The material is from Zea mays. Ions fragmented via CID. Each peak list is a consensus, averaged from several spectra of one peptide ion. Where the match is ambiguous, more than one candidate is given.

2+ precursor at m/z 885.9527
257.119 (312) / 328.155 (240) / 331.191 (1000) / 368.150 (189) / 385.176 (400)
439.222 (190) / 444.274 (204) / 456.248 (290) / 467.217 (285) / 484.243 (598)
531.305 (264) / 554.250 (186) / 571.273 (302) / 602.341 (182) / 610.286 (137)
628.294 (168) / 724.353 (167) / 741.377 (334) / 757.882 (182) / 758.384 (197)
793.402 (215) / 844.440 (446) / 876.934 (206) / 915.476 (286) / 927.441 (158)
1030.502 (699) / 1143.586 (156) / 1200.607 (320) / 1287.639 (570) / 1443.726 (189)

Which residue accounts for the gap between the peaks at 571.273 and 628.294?
The residue mass of glycine (G) is 57.021, which matches the gap of 57.021.

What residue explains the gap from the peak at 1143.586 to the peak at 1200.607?
The gap is 57.021, which matches glycine (G), residue mass 57.021.

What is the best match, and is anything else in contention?
NAAAGVSGLN[Deamidated]AGNAASIPSK, confident, 99%

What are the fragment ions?
y3 331.191, y4 444.274, y5 531.305, y6 602.341, y9 844.440, y10 915.476, y11 1030.502, y12 1143.586, y13 1200.607, y14 1287.639, y16 1443.726, y17^2 757.882, y18^2 793.402, b3 257.119, b4 328.155, b5 385.176, b6 484.243, b7 571.273, b8 628.294, b9 741.377, b11 927.441, b5-NH3 368.150, b6-NH3 467.217, b7-NH3 554.250, b8-H2O 610.286, b9-NH3 724.353, a6 456.248, precursor-H2O^2 876.934, y17^2 13C 758.384